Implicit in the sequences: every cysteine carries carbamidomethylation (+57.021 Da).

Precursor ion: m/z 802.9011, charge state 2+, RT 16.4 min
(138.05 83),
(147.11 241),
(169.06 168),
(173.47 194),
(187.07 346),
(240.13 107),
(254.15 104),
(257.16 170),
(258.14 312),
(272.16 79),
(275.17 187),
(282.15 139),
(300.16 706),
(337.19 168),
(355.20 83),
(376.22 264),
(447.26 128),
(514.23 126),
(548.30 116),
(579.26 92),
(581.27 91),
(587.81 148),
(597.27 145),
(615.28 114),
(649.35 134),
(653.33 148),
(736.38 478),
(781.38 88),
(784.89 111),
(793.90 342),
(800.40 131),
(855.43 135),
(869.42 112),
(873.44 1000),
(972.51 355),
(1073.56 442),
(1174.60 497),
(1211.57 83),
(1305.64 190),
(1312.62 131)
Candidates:
1. EGLMTTVHSTTATQK: 99%
Monoisotopic mass: 1603.7876 Da
Precursor mass error: +0.0 ppm
Intensity explained: 84%
Observed mass: 1603.788 Da
Termini: one end was not made by the enzyme
Order not shown by the fragments: E1-G2
Matched peaks: 147.11: y1; 169.06: b2-H2O; 187.07: b2; 257.16: y2-H2O; 258.14: y2-NH3; 272.16: a3; 275.17: y2; 282.15: b3-H2O; 300.16: b3; 376.22: y3; 447.26: y4; 514.23: b5-H2O; 548.30: y5; 587.81: y11^2; 615.28: b6-H2O; 649.35: y6; 653.33: y12^2; 736.38: y7; 793.90: prec-H2O^2; 855.43: y8-H2O; 869.42: b8; 873.44: y8; 972.51: y9; 1073.56: y10; 1174.60: y11; 1211.57: b12-H2O; 1305.64: y12; 1312.62: b13-H2O

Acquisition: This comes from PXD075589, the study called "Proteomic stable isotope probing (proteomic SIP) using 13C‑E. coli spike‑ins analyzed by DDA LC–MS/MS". Sample conditions: organism: mouse gut microbiome with Escherichia coli spike-in; material: feces peptides spiked with E. coli peptides; treatment: 13C-labeled E. coli peptide spike-in; dose: 2 atom% 13C. Digestion was done with trypsin. Run on Orbitrap Fusion, fragmented with HCD.